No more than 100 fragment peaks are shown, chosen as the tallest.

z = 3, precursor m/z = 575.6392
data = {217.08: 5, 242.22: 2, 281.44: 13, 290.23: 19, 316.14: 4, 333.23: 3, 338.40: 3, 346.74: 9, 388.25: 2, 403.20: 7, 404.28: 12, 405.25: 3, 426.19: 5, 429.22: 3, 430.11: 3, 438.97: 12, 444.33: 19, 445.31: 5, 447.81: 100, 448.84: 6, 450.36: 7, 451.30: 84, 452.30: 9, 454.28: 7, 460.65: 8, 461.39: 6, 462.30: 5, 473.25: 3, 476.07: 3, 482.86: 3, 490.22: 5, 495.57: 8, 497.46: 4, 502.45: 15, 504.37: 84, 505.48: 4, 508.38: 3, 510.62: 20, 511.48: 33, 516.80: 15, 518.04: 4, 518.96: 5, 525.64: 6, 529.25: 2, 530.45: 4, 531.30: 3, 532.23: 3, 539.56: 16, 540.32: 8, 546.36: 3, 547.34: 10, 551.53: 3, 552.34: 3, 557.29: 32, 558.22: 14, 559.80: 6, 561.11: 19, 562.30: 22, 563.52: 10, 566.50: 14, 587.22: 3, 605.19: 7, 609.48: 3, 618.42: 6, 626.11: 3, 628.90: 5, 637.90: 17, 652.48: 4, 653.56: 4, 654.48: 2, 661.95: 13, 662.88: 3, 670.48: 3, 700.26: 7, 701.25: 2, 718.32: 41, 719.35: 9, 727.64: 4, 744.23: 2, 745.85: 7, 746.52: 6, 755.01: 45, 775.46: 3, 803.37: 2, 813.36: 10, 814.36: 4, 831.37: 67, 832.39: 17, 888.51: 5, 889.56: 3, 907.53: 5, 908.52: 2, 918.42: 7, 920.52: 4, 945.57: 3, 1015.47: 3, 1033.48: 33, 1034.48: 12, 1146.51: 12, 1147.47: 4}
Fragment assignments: 451.30 y1 +K(tmtpro), 290.23 y2(2+) +Q, 346.74 y3(2+) +L, 404.28 y4(2+) +D, 447.81 y5(2+) +S, 504.37 y6(2+) +L, 561.11 y7(2+) +L, 618.42 y8(2+) +D, 661.95 y9(2+) +S, 755.01 y10(2+) +W, 217.08 b2 +SE, 403.20 b3 +W, 490.22 b4 +S, 605.19 b5 +D, 718.32 b6 +L, 831.37 b7 +L, 918.42 b8 +S, 1033.48 b9 +D, 1146.51 b10 +L, 637.90 b11(2+) +Q, 562.30 y2-NH3, 587.22 b5-H2O, 700.26 b6-H2O, 813.36 b7-H2O, 452.30 y1 isotope, 701.25 b6-H2O isotope, 719.35 b6 isotope, 814.36 b7-H2O isotope, 832.39 b7 isotope, 1034.48 b9 isotope, 1147.47 b10 isotope
Suggested sequence: SEWSDLLSDLQK(tmtpro)
Assignment confidence: 0.99
PTMs: a TMTpro tag on K12
Elemental formula: C70[13C]7H122N16[15N]2O26
Monoisotopic mass: 1723.8953 Da
Precursor error: +0.3 ppm
Intensity explained: 61%
Cleavages seen: 10 of 11
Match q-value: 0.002
Protein: ATP-dependent 6-phosphofructokinase, muscle type (PFKM, P08237)
Location: 130-141
Protein's organism: Homo sapiens

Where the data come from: The sample was prepared from Homo sapiens. Recorded for this sample: material: retina (macular punch inferior to fovea); mixed in multiplex: post-mortem interval 12 h and 18 h, 7 donors; fraction: high pH fraction 22% acetonitrile. The protease here was trypsin. How were the spectra acquired? On Orbitrap Eclipse, using CID. MS2 resolution: low (0.5 m/z tolerance).